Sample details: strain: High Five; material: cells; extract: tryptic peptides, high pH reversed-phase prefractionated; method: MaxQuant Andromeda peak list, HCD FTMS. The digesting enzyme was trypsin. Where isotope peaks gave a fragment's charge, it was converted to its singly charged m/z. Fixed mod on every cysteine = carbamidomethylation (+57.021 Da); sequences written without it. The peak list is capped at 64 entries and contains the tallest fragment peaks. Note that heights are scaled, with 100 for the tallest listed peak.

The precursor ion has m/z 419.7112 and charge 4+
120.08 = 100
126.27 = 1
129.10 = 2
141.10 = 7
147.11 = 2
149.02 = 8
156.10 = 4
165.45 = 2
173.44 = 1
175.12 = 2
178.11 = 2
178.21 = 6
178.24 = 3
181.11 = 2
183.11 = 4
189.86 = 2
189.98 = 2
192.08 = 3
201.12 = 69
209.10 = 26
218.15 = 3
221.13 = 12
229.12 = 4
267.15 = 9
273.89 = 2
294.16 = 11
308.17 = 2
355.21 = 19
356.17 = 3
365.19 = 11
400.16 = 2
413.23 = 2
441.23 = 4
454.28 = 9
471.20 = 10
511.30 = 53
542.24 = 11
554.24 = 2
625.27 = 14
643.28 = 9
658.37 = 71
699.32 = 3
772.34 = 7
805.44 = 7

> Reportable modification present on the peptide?
No modifications to list.

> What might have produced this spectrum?
DLAHFDATFFGVHAK [99%]

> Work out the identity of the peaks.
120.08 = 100 [imm(F)]
126.27 = 1 [unassigned]
129.10 = 2 [y1-H2O]
141.10 = 7 [unassigned]
147.11 = 2 [y1]
149.02 = 8 [unassigned]
156.10 = 4 [unassigned]
165.45 = 2 [unassigned]
173.44 = 1 [unassigned]
175.12 = 2 [unassigned]
178.11 = 2 [y3^2+]
178.21 = 6 [unassigned]
178.24 = 3 [unassigned]
181.11 = 2 [internal AH-CO]
183.11 = 4 [unassigned]
189.86 = 2 [unassigned]
189.98 = 2 [unassigned]
192.08 = 3 [unassigned]
201.12 = 69 [a2]
209.10 = 26 [internal AH]
218.15 = 3 [y2]
221.13 = 12 [unassigned]
229.12 = 4 [b2]
267.15 = 9 [unassigned]
273.89 = 2 [unassigned]
294.16 = 11 [internal GVH]
308.17 = 2 [internal VHA]
355.21 = 19 [y3]
356.17 = 3 [internal AHF]
365.19 = 11 [internal GVHA]
400.16 = 2 [internal HFD]
413.23 = 2 [unassigned]
441.23 = 4 [internal FGVH]
454.28 = 9 [y4]
471.20 = 10 [internal AHFD]
511.30 = 53 [y5]
542.24 = 11 [unassigned]
554.24 = 2 [unassigned]
625.27 = 14 [unassigned]
643.28 = 9 [unassigned]
658.37 = 71 [y6]
699.32 = 3 [b6]
772.34 = 7 [unassigned]
805.44 = 7 [y7]

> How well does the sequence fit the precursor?
The calculated m/z equals 419.7111; accordingly, the error equals +0.2 ppm.

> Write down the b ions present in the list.
b2 and b6.

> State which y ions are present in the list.
y1, y2, y3, y4, y5, y6 and y7.